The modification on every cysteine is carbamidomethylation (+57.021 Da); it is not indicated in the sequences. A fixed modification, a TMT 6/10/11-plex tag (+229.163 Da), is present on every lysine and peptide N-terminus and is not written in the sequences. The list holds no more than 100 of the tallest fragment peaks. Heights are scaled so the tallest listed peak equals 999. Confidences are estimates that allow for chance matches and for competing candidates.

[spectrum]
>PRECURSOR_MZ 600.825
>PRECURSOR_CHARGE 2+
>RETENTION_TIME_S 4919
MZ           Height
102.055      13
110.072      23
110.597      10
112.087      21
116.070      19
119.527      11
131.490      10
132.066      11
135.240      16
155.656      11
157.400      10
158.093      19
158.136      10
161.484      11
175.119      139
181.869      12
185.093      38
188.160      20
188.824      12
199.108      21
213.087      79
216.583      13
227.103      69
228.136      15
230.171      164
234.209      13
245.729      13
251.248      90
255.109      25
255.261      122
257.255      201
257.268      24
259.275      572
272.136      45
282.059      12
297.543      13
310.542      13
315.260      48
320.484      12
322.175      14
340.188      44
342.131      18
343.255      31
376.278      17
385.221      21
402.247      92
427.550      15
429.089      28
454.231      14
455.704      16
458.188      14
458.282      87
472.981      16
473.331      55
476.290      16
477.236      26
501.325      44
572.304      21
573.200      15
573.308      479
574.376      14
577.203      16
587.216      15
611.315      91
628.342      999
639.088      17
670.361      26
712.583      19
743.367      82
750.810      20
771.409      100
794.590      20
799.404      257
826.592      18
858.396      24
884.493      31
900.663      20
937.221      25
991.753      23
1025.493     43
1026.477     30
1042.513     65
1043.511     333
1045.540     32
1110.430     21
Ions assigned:
- y1, 175.119
- y3, 402.247
- y5, 628.342
- y6, 743.367
- y7, 858.396
- b1, 343.255
- b2, 458.282
- b3, 573.308
- b4, 670.361
- b5, 799.404
- y1-NH3, 158.093
- y2-NH3, 272.136
- y3-NH3, 385.221
- y5-NH3, 611.315
- a1, 315.260
- a5, 771.409
- internal-DP-CO, 185.093
- internal-PE-CO, 199.108
- internal-DP, 213.087
- internal-PE, 227.103
- internal-LN, 228.136
- internal-PEL-H2O, 322.175
- internal-PEL, 340.188
- internal-DPE, 342.131
- internal-PELN, 454.231
- immonium E, 102.055
- immonium R-NH3, 112.087
- tag ion, 230.171
Top hit: IDDPELNR - firm
Mods: only the fixed ones; Matched intensity: 56%; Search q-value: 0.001; Residues whose order the peaks leave open: L6-N7

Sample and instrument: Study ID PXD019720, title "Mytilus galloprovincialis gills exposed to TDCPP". Species: Mytilus galloprovincialis. Cleaved with trypsin. Source instrument: LTQ Orbitrap Elite.